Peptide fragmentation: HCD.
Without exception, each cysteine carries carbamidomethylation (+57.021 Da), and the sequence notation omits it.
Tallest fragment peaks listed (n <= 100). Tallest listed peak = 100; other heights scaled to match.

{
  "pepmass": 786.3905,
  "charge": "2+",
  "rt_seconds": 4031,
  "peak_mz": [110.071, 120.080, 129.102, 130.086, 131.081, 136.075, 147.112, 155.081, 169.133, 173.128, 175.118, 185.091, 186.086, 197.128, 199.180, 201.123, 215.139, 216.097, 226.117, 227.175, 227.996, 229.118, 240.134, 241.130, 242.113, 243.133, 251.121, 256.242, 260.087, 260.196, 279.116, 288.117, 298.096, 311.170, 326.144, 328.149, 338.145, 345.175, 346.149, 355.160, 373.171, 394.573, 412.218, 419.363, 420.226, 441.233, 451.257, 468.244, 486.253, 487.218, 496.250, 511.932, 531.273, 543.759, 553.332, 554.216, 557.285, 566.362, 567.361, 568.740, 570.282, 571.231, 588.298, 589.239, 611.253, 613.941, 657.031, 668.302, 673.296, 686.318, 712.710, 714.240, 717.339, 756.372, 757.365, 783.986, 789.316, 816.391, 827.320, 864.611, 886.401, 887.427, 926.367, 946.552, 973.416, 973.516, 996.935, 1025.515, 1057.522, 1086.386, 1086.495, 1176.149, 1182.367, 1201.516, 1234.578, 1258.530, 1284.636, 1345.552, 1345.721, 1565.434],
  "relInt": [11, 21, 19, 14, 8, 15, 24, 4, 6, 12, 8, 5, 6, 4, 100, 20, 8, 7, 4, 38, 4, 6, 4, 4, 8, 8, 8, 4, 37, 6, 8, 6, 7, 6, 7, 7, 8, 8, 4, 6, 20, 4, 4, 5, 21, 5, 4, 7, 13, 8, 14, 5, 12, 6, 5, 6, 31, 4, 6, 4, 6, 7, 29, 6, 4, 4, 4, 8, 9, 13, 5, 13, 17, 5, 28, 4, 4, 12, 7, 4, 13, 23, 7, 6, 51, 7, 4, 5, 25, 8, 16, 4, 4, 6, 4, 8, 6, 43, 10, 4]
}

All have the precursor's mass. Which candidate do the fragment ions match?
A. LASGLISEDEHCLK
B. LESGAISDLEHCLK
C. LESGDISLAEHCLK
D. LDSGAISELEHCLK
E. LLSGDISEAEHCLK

E fits best.

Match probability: 99%
Fragment assignments: 110.071: H immonium | 129.102: y1-18 | 130.086: y1-17 | 147.112: y1 | 199.180: a2 | 227.175: b2 | 260.087: internal SGD | 260.196: y2 | 288.117: internal SEA | 338.145: internal AEH | 373.171: internal LSGD | 420.226: y3 | 468.244: b5-18 | 486.253: b5 | 487.218: y8^2 | 543.759: y9^2 | 557.285: y4 | 673.296: y12^2 | 686.318: y5 | 757.365: y6 | 886.401: y7